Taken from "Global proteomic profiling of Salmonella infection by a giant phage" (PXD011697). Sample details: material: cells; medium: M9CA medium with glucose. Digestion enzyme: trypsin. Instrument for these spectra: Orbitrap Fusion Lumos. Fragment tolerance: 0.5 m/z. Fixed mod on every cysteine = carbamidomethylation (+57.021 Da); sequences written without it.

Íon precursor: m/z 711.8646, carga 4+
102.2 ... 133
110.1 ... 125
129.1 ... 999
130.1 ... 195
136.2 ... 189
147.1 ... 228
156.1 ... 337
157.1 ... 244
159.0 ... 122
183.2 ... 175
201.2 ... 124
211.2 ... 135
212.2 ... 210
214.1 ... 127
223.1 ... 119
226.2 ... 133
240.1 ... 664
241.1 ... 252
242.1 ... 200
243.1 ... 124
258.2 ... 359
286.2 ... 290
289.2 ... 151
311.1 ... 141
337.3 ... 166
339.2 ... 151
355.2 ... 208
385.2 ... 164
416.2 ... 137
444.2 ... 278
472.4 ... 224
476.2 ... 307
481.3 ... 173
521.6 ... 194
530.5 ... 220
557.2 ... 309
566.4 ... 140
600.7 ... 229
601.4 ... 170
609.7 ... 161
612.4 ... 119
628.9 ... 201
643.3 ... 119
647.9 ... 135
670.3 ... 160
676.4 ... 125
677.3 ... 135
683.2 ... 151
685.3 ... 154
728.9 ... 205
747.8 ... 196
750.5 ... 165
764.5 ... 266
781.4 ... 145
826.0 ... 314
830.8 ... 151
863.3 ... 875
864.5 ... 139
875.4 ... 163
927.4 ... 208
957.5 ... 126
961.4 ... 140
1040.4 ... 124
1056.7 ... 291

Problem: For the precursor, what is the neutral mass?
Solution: It is 2843.429 Da, since (m/z − 1.00728) × 4 gives that value.

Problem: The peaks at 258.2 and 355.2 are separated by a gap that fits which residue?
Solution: The gap is 97.0, which matches proline (P), residue mass 97.1.

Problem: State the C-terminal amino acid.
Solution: It is histidine (H).

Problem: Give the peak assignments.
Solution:
110.1,immonium H
156.1,y1+
159.0,immonium W
240.1,b2-H2O+
258.2,b2+
355.2,b3+
444.2,y3+
557.2,y4+
628.9,y10++
670.3,y5+
685.3,y11++
728.9,y12++
764.5,y13++
781.4,y6-NH3+
863.3,y23+++
927.4,y7+
957.5,y16++
1040.4,y8+
1056.7,y18++

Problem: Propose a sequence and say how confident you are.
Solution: EQPAGIHPTWTVASLSELEQLLCKH
ID confidence: 0.99

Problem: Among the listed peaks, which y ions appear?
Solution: y1, y3, y4, y5, y7, y8, y10, y11, y12, y13, y16, y18 and y23.

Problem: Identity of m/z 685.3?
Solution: mz=685.3; ion=y11++; description=the last 11 residues (LSELEQLLCKH), charge 2+

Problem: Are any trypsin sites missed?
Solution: n = 1; after K24.

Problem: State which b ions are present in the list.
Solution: b2 and b3.